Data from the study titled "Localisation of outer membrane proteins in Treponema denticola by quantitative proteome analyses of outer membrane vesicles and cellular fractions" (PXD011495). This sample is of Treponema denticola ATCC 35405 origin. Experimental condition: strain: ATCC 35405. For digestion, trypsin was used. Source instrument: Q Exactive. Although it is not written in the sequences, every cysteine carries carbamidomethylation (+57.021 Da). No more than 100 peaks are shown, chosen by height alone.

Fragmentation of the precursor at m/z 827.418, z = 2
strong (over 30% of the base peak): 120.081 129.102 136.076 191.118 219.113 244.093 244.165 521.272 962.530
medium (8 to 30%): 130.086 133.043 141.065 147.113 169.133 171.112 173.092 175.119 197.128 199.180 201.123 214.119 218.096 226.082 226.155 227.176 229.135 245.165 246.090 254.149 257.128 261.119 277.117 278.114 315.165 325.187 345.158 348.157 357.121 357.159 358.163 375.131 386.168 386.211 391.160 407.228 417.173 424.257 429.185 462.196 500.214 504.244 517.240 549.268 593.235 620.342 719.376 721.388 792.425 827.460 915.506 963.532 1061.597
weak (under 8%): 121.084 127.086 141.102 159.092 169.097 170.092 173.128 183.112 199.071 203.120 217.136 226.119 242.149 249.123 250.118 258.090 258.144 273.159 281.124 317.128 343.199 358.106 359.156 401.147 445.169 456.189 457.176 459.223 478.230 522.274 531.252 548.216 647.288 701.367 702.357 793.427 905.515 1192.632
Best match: AFENMVGIATVNYPK
Estimated confidence: 0.99
Other contenders: none in contention
Modifications: none
Fragment matches: 147.113 is y1, 244.165 is y2, 407.228 is y3, 521.272 is y4, 620.342 is y5, 721.388 is y6, 792.425 is y7, 905.515 is y8, 962.530 is y9, 1061.597 is y10, 1192.632 is y11, 219.113 is b2, 348.157 is b3, 462.196 is b4, 593.235 is b5, 129.102 is y1-18, 130.086 is y1-17, 226.155 is y2-18, 504.244 is y4-17, 445.169 is b4-17, 191.118 is a2, 171.112 is internal GI, 173.092 is internal AT, 173.128 is internal TV-28, 183.112 is internal TV-18, 201.123 is internal TV, 214.119 is internal VN, 218.096 is internal NM-28, 226.082 is internal EN-18, 242.149 is internal GIA, 244.093 is internal EN, 246.090 is internal NM, 249.123 is internal FE-28, 250.118 is internal NY-28, 277.117 is internal FE, 278.114 is internal NY, 315.165 is internal TVN, 343.199 is internal GIAT, 345.158 is internal NMV, 357.121 is internal ENM-18, 375.131 is internal ENM, 391.160 is internal FEN, 478.230 is internal TVNY, 120.081 is F immonium, 136.076 is Y immonium, 121.084 is F immonium isotope, 522.274 is y4 isotope, 793.427 is y7 isotope, 963.532 is y9 isotope